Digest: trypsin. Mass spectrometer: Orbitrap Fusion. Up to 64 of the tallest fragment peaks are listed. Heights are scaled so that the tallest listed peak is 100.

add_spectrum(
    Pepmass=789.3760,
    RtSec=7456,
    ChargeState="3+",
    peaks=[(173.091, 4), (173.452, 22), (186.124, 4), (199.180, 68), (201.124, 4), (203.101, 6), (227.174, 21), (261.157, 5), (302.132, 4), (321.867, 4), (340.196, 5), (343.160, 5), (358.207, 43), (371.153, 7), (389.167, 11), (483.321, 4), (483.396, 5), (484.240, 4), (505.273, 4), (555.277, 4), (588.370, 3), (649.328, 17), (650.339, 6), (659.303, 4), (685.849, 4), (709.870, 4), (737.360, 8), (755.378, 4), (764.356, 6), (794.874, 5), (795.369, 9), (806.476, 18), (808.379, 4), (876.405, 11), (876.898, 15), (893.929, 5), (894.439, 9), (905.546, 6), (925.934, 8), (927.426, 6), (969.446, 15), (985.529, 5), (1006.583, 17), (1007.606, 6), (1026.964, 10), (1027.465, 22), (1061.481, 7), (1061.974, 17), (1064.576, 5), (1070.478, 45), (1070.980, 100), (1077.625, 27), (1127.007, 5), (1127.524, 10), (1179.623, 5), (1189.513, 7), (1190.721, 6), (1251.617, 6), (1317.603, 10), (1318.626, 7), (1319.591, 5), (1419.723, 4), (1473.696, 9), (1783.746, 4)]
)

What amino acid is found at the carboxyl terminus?
That is lysine (K).

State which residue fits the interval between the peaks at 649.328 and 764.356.
gap=115.028; residue=aspartate (D); residue mass=115.027

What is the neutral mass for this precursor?
With 1.00728 as the proton mass, (m/z − 1.00728) × 3 = 2365.106 Da.

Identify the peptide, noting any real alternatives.
LLSN(+0.98)SVYDGVKDFYDGSFPGGK (almost certain, 99%)

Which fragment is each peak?
186.12 [y2-H2O+], 199.18 [a2+], 201.12 [LS internal], 227.17 [b2+], 261.16 [y3+], 302.13 [N(+0.98)SV internal], 340.20 [y4-H2O+], 358.21 [y4+], 389.17 [SN(+0.98)SV internal], 505.27 [y5+], 649.33 [y7+], 659.30 [y12++], 737.36 [y14++], 764.36 [y8+], 794.87 [y15++], 795.37 [y15++ M+1], 876.41 [y16++], 925.93 [y17++], 927.43 [y9+], 969.45 [y18++], 1026.96 [y19++], 1027.47 [y19++ M+1], 1061.48 [y20-H2O++], 1061.97 [y20-NH3++], 1070.48 [y20++], 1070.98 [y20++ M+1], 1127.01 [y21++], 1189.51 [y11+], 1317.60 [y12+], 1473.70 [y14+]

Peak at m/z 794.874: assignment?
The peak at m/z 794.874 is assigned to y15++, which represents the last 15 residues (DGVKDFYDGSFPGGK), charge 2+.